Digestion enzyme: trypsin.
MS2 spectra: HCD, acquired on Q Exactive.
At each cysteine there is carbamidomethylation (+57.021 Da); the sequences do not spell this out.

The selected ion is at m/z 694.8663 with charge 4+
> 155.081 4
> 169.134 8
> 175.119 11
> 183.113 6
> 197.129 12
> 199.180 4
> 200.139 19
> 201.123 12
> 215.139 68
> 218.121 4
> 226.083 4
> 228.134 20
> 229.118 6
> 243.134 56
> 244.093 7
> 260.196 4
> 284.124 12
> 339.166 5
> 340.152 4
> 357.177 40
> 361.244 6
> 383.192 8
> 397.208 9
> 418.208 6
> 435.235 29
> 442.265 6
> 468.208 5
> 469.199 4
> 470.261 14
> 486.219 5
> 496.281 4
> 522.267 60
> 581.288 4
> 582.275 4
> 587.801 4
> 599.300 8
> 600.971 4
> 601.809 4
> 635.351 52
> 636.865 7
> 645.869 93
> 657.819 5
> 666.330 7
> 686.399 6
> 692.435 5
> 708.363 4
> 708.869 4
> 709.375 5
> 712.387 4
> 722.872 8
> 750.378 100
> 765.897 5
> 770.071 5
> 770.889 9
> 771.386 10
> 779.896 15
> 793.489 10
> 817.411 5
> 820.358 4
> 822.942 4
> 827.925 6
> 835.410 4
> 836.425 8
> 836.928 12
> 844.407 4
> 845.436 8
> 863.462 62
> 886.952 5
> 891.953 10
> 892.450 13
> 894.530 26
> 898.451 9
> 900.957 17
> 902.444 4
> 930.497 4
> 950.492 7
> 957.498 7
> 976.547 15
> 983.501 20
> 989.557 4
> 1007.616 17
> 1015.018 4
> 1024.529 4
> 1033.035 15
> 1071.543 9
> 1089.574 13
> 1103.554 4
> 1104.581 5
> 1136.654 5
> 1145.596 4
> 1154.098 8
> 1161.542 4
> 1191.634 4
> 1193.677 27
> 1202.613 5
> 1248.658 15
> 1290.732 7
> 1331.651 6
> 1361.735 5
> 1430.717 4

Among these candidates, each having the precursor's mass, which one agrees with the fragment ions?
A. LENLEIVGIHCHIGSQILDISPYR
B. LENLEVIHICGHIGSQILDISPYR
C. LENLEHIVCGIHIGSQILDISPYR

A

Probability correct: 0.99
Labelled peaks:
mz,ion
750.378,y6
215.139,a2
863.462,y7
522.267,y4
243.134,b2
635.351,y5
357.177,b3
435.235,y3
983.501,y17^2
228.134,NL internal
200.139,NL-CO internal
900.957,b16^2
1248.658,y11
976.547,y8
1033.035,y18^2
470.261,b4
1089.574,y19^2
892.450,b16-NH3^2
201.123,IS internal
836.928,b15^2
175.119,y1
891.953,b16-H2O^2
898.451,y15^2
599.300,b5
845.436,y22^3
1154.098,y20^2
957.498,b17^2
244.093,EN internal
418.208,y3-NH3
229.118,LD internal
827.925,b15-H2O^2
442.265,a4
183.113,IS-H2O internal
339.166,b3-H2O
486.219,ENLE internal
1361.735,y12
709.375,b12^2 13C2
1145.596,y20-NH3^2
582.275,b5-NH3
218.121,y3^2
600.971,b16^3
712.387,b6
708.869,b12^2 13C
226.083,EN-H2O internal
581.288,b5-H2O
708.363,b12^2
1024.529,y18-NH3^2
340.152,b3-NH3
1191.634,y10